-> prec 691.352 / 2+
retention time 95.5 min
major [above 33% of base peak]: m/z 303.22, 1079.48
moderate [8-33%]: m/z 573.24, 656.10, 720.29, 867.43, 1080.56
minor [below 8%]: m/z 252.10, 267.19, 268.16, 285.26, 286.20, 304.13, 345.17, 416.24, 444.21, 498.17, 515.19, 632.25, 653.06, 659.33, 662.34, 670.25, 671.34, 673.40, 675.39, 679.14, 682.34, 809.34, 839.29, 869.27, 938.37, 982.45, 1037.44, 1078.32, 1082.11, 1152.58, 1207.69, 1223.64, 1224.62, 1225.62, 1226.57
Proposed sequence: (+229.16)-DVEFFPDQR (prob. 0.99)
Calculated monoisotopic mass: 1380.6877 Da | Order not shown by the fragments: P6-D7, Q8-R9
Peak assignments: 303.22 [y(2)]; 515.19 [y(4)]; 662.34 [y(5)]; 809.34 [y(6)]; 938.37 [y(7)]; 1037.44 [y(8)]; 345.17 [b(1)]; 444.21 [b(2)]; 573.24 [b(3)]; 720.29 [b(4)]; 867.43 [b(5)]; 1079.48 [b(7)]; 285.26 [y(2)-H2O]; 286.20 [y(2)-NH3]; 498.17 [y(4)-NH3]; 416.24 [a(2)]; 682.34 [parent-H2O(2+)]; 1080.56 [b(7) iso1]

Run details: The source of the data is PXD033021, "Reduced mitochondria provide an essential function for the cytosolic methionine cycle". The material is from Paratrimastix pyriformis. Sample conditions: material: cells; tmt channels: differential centrifugation subcellular fractions (LOPIT). The protein sample was treated with trypsin for digestion. Instrument: Orbitrap Fusion (fragmentation by CID). Fragment m/z values are accurate only to about 0.5.